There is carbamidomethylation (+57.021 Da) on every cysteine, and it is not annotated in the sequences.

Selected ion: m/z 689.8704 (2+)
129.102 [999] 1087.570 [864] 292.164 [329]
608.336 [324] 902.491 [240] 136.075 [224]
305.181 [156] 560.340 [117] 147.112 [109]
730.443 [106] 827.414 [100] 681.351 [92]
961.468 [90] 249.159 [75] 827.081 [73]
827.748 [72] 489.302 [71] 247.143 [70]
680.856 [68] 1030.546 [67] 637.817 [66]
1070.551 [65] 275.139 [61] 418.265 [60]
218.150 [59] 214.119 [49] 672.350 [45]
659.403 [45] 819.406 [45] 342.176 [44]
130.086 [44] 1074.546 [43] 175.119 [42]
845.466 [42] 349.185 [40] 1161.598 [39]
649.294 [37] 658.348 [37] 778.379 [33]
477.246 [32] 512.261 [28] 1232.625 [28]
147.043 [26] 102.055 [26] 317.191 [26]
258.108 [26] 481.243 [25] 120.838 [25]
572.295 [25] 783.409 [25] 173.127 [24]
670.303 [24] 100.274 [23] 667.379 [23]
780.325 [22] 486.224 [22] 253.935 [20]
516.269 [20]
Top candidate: YKGQGDAVAALSAK - 99%
Chemical formula: C60H99N17O20 | Monoisotopic mass: 1377.7252 Da | Precursor error: +0.7 ppm | Matched intensity: 81% | Backbone bonds with an ion: 13 of 13 | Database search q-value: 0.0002 | From protein: Cytochrome c-551 (JAZ07_24535, A0A9E4U1U5) | Order not shown by the fragments: none
Peak assignments: 129.10 y1-H2O | 130.09 y1-NH3 | 136.08 imm Y | 147.11 y1 | 218.15 y2 | 275.14 b2-NH3 | 292.16 b2 | 305.18 y3 | 349.19 b3 | 418.27 y4 | 477.25 b4 | 481.24 b10++ | 489.30 y5 | 560.34 y6 | 572.30 b12-H2O++ | 608.34 y13++ | 649.29 b6 | 659.40 y7 | 680.86 parent-H2O++ | 681.35 parent-NH3++ | 730.44 y8 | 819.41 b8 | 845.47 y9 | 902.49 y10 | 961.47 b10 | 1030.55 y11 | 1070.55 y12-NH3 | 1074.55 b11 | 1087.57 y12 | 1161.60 b12 | 1232.63 b13

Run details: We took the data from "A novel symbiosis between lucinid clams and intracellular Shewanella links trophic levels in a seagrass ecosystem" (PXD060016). Experimental condition: organism: Loripes orbiculatus with symbionts (Candidatus Thiodiazotropha taylori, Shewanella sp.); material: gill tissue; setting: intertidal seagrass sediment. Digestion of the proteins employed trypsin. Acquisition details: instrument Q Exactive HF, fragmentation HCD.